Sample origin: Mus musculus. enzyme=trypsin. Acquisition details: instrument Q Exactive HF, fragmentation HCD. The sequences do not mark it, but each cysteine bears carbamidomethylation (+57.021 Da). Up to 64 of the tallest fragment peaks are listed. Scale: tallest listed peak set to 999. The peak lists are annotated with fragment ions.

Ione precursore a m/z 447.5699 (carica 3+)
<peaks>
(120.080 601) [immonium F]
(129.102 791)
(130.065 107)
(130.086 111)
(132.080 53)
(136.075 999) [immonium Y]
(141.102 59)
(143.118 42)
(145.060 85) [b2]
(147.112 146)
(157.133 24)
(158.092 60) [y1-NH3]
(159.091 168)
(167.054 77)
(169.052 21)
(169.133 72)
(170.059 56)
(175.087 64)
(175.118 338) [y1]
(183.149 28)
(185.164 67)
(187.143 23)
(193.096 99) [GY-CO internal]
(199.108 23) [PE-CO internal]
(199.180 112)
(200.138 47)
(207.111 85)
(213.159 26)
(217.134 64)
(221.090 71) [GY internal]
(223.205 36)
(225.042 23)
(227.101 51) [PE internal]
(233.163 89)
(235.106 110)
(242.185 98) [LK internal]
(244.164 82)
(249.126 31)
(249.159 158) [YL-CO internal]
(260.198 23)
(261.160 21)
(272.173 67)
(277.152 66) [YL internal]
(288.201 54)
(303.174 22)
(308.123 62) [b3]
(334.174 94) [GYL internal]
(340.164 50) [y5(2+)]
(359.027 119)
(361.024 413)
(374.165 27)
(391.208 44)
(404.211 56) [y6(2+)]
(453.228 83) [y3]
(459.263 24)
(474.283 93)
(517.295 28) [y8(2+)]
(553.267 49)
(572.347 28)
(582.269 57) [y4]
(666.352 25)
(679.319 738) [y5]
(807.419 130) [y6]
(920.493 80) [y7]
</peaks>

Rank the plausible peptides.
SGYLLKPEFMR
Posterior probability: 99%

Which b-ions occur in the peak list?
b2 and b3.